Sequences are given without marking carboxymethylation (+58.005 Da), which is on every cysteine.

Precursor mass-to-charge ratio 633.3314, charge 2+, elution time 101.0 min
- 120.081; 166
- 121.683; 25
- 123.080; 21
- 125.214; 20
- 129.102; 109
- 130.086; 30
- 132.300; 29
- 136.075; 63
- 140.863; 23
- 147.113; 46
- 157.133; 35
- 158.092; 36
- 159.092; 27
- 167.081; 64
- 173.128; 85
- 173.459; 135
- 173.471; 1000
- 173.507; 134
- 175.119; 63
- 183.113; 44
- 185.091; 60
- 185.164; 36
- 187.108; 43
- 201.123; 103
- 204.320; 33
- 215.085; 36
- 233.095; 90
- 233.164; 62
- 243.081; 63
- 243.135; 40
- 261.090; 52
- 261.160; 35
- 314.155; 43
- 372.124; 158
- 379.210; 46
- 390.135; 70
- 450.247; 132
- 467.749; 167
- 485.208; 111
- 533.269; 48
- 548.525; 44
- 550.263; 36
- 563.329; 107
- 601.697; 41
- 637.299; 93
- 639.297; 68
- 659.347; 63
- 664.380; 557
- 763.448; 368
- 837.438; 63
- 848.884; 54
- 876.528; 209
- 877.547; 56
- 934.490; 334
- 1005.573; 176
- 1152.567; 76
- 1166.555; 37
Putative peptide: EMELVTLAGFR - 0.99
Mods: none
Chemical formula: C56H92N14O17S
Matched intensity: 45%
Bond coverage: 8 of 10
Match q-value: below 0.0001
Observed mass: 1264.648 Da
Identified fragments:
ion	m/z
imm F	120.081
y1-NH3	158.092
int VT-CO	173.128
y1	175.119
int VT-H2O	183.113
int VT	201.123
a2	233.095
b2-H2O	243.081
int EL	243.135
b2	261.090
b3-H2O	372.124
y3	379.210
b3	390.135
y4	450.247
b4-H2O	485.208
y5	563.329
y6	664.380
y7	763.448
y8	876.528
y9	1005.573

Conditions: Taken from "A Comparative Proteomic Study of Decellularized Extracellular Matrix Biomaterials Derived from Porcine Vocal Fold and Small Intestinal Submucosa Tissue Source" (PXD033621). Sample: Sus scrofa. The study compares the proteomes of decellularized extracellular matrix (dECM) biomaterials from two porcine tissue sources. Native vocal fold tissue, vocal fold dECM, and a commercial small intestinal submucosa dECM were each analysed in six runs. Sample conditions: material: vocal fold; treatment: native (not decellularized). Peptides were produced with trypsin as the protease. Instrument for these spectra: Orbitrap Fusion.